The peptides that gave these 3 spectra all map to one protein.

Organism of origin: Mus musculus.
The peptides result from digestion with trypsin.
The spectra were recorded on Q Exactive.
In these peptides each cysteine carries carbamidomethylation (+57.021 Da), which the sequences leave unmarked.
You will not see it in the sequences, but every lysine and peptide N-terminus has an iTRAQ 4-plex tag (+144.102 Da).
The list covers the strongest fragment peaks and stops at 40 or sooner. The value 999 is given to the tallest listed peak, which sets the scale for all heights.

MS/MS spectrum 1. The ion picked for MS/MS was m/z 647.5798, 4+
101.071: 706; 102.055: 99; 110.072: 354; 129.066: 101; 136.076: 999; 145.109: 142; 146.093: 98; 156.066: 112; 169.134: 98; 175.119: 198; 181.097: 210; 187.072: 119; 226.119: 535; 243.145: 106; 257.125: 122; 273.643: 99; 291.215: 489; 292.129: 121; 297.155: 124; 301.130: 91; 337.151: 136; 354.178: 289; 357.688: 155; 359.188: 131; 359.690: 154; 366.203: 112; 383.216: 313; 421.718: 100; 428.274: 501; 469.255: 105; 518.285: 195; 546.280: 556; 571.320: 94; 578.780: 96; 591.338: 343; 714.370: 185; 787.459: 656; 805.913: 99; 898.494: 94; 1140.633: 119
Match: THYPAQQGEYQPQQPVYHK (99%)
Annotation: {"immonium Y": 136.076, "immonium Q": 101.071, "y5": 787.459, "b3": 546.280, "int(QP)": 226.119, "y2": 428.274, "y1": 291.215, "immonium H": 110.072, "y3": 591.338, "b2": 383.216, "int(QPQ)": 354.178, "a3": 518.285, "b5": 714.370, "b5(2+)": 357.688, "whole tag": 145.109, "int(PAQ)": 297.155, "int(QQ)": 257.125, "int(YQ)": 292.129, "int(GE)": 187.072, "y8": 1140.633, "b6(2+)": 421.718, "b3(2+)": 273.643, "immonium E": 102.055, "b9(2+)": 578.780, "y6-17": 898.494, "int(HY)": 301.130}

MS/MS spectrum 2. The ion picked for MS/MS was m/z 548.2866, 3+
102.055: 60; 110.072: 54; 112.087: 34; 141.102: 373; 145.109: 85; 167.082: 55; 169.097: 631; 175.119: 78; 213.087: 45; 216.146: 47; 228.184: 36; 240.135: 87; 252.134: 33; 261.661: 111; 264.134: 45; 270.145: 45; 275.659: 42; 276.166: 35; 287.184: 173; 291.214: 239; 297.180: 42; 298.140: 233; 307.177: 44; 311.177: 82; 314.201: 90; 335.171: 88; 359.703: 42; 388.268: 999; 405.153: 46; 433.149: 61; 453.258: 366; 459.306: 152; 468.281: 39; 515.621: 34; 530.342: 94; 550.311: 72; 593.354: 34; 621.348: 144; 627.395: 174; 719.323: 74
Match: AAPS(ph)PAPAEPAAPK (99%)
Annotation: {"y2": 388.268, "int(AP)": 169.097, "int(AP-28)": 141.102, "b4-98": 453.258, "y1": 291.214, "int(PAE)": 298.140, "y5": 627.395, "b2": 287.184, "y3": 459.306, "b6-98": 621.348, "y4": 530.342, "y5(2+)": 314.201, "int(APA)": 240.135, "whole tag": 145.109, "b6": 719.323, "b5-98": 550.311, "int(APS(ph)P)": 433.149, "immonium E": 102.055, "b1": 216.146}

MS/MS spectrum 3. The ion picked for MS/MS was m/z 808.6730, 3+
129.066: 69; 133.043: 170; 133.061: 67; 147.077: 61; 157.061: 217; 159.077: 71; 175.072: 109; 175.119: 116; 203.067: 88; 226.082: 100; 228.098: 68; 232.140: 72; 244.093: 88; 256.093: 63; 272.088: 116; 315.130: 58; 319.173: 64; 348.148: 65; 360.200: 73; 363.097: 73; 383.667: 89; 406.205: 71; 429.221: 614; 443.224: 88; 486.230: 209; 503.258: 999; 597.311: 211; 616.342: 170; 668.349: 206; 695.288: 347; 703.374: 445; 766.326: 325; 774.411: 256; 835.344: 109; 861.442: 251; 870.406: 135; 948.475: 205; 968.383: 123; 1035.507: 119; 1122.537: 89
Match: SQS(ph)PAASDCSSSSSSASLPSSGR (99%)
Annotation: {"y5": 503.258, "b3-98": 429.221, "y7": 703.374, "b5": 695.288, "b6": 766.326, "y8": 774.411, "y9": 861.442, "int(SS-18)": 157.061, "b5-98": 597.311, "y5-17": 486.230, "b6-98": 668.349, "y10": 948.475, "y6": 616.342, "immonium C(cam)": 133.043, "b8-98": 870.406, "b8": 968.383, "y11": 1035.507, "y1": 175.119, "int(SS)": 175.072, "b7-18": 835.344, "y12": 1122.537, "int(SD)": 203.067, "b2": 360.200, "int(SDC)": 363.097, "b1": 232.140, "int(AS)": 159.077, "y4": 406.205, "y3": 319.173, "int(SS-28)": 147.077}

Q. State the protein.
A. BAG family molecular chaperone regulator 3 (Bag3, Q9JLV1).

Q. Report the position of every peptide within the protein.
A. SQSPAASDCSSSSSSASLPSSGR (177-199), THYPAQQGEYQPQQPVYHK (237-255), AAPSPAPAEPAAPK (401-414).

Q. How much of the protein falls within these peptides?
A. The protein has 577 residues and they cover 56 of them (10%).